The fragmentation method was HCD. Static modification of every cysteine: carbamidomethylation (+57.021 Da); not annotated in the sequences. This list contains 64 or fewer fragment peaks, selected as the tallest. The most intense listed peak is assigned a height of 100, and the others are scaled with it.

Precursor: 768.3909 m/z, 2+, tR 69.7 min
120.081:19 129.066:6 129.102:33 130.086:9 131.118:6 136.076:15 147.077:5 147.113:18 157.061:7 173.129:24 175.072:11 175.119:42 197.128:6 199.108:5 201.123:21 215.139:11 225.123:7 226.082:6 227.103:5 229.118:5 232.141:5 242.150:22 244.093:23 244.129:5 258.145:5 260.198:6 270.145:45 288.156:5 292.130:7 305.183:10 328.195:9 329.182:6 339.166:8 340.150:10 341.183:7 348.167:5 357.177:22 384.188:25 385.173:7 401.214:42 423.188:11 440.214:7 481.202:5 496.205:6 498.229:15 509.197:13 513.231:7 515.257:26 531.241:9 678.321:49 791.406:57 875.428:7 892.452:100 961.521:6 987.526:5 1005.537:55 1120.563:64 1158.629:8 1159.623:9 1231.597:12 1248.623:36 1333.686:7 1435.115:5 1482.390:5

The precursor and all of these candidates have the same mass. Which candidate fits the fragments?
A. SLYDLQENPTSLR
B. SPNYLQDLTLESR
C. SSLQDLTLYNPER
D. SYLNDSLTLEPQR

Result: C, SSLQDLTLYNPER.

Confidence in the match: 99%
Fragment assignments: 136.076: Y immonium, 147.077: a_2, 157.061: b_2-H2O, 173.129: internal-SL-CO, 175.072: b_2, 175.119: y_1, 197.128: internal-LT-H2O, 199.108: internal-PE-CO, 201.123: internal-SL, 215.139: internal-LT, 227.103: internal-PE, 229.118: internal-DL, 242.150: internal-LQ, 244.093: internal-QD, 270.145: b_3-H2O, 288.156: b_3, 329.182: internal-SLQ, 357.177: internal-LQD, 384.188: y_3-NH3, 401.214: y_3, 498.229: y_4-NH3, 513.231: b_5-H2O, 515.257: y_4, 531.241: b_5, 678.321: y_5, 791.406: y_6, 875.428: y_7-NH3, 892.452: y_7, 987.526: y_8-H2O, 1005.537: y_8, 1120.563: y_9, 1231.597: y_10-NH3, 1248.623: y_10